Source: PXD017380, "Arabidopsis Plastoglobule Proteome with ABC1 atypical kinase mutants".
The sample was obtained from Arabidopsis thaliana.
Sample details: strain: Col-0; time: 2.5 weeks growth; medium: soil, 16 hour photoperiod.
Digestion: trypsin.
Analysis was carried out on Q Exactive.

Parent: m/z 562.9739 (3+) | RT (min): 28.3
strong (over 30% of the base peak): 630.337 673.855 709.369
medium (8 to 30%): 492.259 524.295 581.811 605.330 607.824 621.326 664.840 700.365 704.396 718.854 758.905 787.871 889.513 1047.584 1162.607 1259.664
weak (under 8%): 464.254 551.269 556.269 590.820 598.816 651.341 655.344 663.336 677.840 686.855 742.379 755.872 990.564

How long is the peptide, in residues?
It has 16 residues.

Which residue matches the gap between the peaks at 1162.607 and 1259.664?
The residue mass of proline (P) is 97.053, which matches the gap of 97.057.

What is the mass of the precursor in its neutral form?
It is 1685.900 Da, since (m/z − 1.00728) × 3 gives that value.

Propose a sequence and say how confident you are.
GLVASPDGTK[Carbamidomethyl]VLETSR, probable, 90%

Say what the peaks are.
| m/z | ion |
|---|---|
| 605.330 | y5+ |
| 704.396 | y6+ |
| 889.513 | y7+ |
| 990.564 | y8+ |
| 1047.584 | y9+ |
| 524.295 | y9++ |
| 1162.607 | y10+ |
| 581.811 | y10++ |
| 1259.664 | y11+ |
| 630.337 | y11++ |
| 673.855 | y12++ |
| 709.369 | y13++ |
| 758.905 | y14++ |
| 492.259 | b10++ |
| 621.326 | y11-H2O++ |
| 664.840 | y12-H2O++ |
| 700.365 | y13-H2O++ |
| 655.344 | int. PDGTK[Carbamidomethyl]V |

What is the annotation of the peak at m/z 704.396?
Identity of m/z 704.396: y6+ - the last 6 residues (VLETSR), charge 1+.

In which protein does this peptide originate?
Porphobilinogen deaminase, chloroplastic (HEMC, Q43316), residues 336 to 351; number of other genes with the same peptide: 2.